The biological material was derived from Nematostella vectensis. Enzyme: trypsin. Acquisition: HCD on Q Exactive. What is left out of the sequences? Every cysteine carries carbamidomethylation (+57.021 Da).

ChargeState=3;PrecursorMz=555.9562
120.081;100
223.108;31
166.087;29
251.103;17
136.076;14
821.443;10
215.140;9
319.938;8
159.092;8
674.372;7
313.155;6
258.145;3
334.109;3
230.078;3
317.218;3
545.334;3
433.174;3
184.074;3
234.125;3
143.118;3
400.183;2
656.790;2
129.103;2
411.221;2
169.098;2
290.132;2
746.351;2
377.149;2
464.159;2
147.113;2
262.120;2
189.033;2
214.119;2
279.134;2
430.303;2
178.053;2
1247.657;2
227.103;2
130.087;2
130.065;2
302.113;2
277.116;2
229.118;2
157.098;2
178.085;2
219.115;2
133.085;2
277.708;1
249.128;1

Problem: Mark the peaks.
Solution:
147.113	y1 +K
317.218	y3 +GI
430.303	y4 +L
545.334	y5 +D
674.372	y6 +E
821.443	y7 +F
411.221	y7 2+
334.109	b3 +ADM(+15.99)
433.174	b4 +V
746.351	b7 +IEA
129.103	y1-H2O
130.087	y1-NH3
229.118	internal DL
277.116	internal FE
120.081	F immonium

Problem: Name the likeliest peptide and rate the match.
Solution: ADM(+15.99)VIEAVFEDLGIK (99%)